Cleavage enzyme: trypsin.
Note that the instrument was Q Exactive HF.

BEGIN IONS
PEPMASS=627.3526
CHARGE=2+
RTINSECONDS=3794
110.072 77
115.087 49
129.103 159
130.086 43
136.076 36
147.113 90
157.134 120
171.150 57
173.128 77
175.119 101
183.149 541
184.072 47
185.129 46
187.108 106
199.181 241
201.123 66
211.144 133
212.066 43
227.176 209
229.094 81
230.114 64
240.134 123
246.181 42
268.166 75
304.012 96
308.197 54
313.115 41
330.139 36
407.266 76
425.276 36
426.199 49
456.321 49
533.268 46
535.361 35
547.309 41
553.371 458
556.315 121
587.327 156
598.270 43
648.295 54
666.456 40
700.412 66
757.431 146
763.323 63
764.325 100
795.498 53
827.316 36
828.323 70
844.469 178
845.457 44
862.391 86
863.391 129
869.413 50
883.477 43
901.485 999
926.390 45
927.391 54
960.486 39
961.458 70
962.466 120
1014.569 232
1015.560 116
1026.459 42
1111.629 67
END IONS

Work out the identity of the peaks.
y1 +R 175.119, y5 587.327, y6 +L 700.412, y7 +G 757.431, y8 +S 844.469, y9 +G 901.485, y10 +I 1014.569, y11 +P 1111.629, y11^2 556.315, b3 +AAP 240.134, y9-H2O 883.477, y11-H2O^2 547.309, a2 115.087, int. PIG 268.166

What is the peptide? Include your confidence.
AAPIGSGLGIQNR, 0.99

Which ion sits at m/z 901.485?
m/z 901.485 is identified as y9, representing the last 9 residues (GSGLGIQNR), charge 1+.